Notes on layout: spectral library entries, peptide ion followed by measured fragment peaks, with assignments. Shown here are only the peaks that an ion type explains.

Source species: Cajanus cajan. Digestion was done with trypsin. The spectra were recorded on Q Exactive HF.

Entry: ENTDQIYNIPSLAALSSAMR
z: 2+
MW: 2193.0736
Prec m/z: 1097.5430
#m/e;RA;ion
175.119;33;y1
216.098;17;a2
226.082;14;b2-H2O
244.093;47;b2
327.130;41;b3-H2O
345.140;56;b3
391.197;14;int(IYN)
442.157;53;b4-H2O
443.142;12;b4-NH3
458.225;17;int(TDQI)
459.184;32;int(NTDQ)
551.261;38;y5
570.216;52;b5-H2O
571.202;12;b5-NH3
588.226;41;b5
664.343;12;y6
683.300;52;b6-H2O
684.285;13;b6-NH3
701.316;12;b6
735.382;30;y7
806.417;47;y8
846.365;11;b7-H2O
919.501;11;y9
961.391;26;b8-NH3
1006.535;37;y10
1073.491;17;b9-H2O
1085.578;28;y11-H2O
1103.587;999;y11
1216.672;129;y12
1330.713;207;y13
1475.766;13;y14-H2O
1476.755;13;y14-NH3
1493.777;370;y14
1606.855;75;y15
$$$$
Match probability: 99%